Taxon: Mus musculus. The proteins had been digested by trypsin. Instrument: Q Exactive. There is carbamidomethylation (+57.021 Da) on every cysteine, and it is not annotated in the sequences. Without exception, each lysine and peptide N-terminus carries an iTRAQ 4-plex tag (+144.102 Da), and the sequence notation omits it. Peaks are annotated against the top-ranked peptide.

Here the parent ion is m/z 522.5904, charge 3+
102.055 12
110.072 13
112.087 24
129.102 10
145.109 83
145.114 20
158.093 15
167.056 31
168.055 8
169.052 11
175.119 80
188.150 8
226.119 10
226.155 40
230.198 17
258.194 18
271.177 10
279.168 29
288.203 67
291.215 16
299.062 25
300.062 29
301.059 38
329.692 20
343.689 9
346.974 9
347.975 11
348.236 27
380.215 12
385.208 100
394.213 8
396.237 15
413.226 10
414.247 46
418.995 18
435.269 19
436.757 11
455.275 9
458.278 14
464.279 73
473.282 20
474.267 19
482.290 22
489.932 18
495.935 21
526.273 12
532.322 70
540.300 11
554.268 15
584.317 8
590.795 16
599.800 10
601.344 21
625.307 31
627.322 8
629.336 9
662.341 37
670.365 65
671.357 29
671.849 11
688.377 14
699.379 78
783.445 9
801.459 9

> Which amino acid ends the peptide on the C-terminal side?
Arginine (R)

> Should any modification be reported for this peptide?
Yes. To report: phosphorylation on T7.

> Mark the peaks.
175.119 -> y1, 288.203 -> y2, 474.267 -> y4, 699.379 -> y6, 279.168 -> b5(2+), 343.689 -> b6(2+), 158.093 -> y1-NH3, 271.177 -> y2-NH3, 584.317 -> y5-H2O, 540.300 -> b5-NH3, 385.208 -> b7-H3PO4(2+), 526.273 -> b10-H3PO4(2+), 590.795 -> b11-H3PO4(2+), 188.150 -> a1, 489.932 -> prec-H3PO4(3+), 102.055 -> Imm-E, 112.087 -> Imm-R-NH3, 145.109 -> intact tag

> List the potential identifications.
AAGGRET(+79.97)PQGELR
Estimated confidence: 0.99
Other contenders: -

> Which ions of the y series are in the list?
y1, y2, y4 and y6.

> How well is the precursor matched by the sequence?
Referenced to the computed m/z of 522.5900, the error is +0.8 ppm.

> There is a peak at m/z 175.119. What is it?
m/z 175.119 represents y1, namely the last residue (R), charge 1+.

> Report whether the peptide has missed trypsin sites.
Missed after R5; count 1.